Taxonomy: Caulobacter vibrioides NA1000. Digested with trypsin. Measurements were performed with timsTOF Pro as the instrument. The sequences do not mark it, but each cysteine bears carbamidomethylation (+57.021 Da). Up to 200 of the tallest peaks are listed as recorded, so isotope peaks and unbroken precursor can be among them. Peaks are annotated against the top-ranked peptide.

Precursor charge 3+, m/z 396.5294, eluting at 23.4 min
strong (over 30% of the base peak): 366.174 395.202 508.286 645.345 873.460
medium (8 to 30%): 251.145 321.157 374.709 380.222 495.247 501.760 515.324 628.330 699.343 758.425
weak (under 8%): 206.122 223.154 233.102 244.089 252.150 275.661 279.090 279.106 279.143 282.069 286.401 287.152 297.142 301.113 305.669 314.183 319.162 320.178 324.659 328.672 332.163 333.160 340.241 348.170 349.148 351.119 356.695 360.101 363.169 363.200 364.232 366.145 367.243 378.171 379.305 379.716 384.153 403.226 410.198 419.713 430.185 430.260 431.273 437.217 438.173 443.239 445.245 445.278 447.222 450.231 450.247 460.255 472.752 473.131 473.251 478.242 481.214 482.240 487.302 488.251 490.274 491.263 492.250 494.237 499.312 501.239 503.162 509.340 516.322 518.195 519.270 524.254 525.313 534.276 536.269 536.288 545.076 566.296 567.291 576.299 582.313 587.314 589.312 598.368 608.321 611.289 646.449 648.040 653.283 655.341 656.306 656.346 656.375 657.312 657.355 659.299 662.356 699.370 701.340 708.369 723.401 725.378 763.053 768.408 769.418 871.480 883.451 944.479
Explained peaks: 508.286 y_4 | 645.345 y_5 | 873.460 y_7 | 366.174 internal DIH | 758.425 y_6 | 321.157 y_2-NH3 | 628.330 y_5-NH3 | 492.250 y_9-H2O 2+ | 379.716 y_6 2+ | 244.089 b_3 | 472.752 y_8 2+ | 364.232 internal IHL | 473.251 y_8 2+ isotope | 490.274 y_4-H2O | 944.479 y_8 | 378.171 y_3-NH3 | 491.263 y_4-NH3 | 301.113 internal GGAD
Shortlist:
- EGGADIHLGYR - almost certain, 99%
Theoretical neutral mass: 1186.5731 Da
Backbone bonds with an ion: 5 of 10
Species: Caulobacter vibrioides
Stretches of unproven order: E1-G3, L8-R11